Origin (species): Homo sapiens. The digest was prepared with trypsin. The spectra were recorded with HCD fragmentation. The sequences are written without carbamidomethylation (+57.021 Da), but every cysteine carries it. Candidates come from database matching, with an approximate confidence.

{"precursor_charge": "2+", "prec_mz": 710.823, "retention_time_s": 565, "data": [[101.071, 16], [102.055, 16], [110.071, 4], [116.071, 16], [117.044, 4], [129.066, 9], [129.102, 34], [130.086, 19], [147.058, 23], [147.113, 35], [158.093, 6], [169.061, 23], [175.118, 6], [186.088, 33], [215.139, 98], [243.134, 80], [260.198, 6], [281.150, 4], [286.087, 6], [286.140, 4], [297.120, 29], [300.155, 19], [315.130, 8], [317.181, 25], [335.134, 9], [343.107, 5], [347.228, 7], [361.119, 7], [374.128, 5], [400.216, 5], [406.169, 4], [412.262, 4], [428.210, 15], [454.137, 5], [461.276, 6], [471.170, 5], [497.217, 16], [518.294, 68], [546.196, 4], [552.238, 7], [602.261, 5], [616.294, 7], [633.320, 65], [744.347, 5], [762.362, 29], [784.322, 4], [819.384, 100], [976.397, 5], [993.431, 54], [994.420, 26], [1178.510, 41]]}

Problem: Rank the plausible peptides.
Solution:
  [Carbamyl]-LEGQMGEDGNSIK - confident, 99%

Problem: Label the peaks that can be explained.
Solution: {"y8": 819.384, "y5": 518.294, "y6": 633.320, "y1": 147.113, "a1": 129.102, "int(EGQ-H2O)": 297.120, "y7": 762.362, "y1-NH3": 130.086, "immonium E": 102.055, "immonium Q": 101.071, "int(EGQ)": 315.130, "y6-NH3": 616.294, "y3": 347.228, "y2": 260.198, "y4": 461.276, "b5": 602.261, "y7-H2O": 744.347, "int(DGNS)": 374.128, "b2": 286.140}

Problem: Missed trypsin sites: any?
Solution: There are none.

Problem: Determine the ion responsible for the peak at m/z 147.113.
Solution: The identity of the m/z 147.113 peak is y1: the last residue (K), charge 1+.

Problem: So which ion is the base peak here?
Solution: Peak m/z 819.384 -> y8: the last 8 residues (GEDGNSIK), charge 1+.

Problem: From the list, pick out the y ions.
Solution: y1, y2, y3, y4, y5, y6, y7 and y8.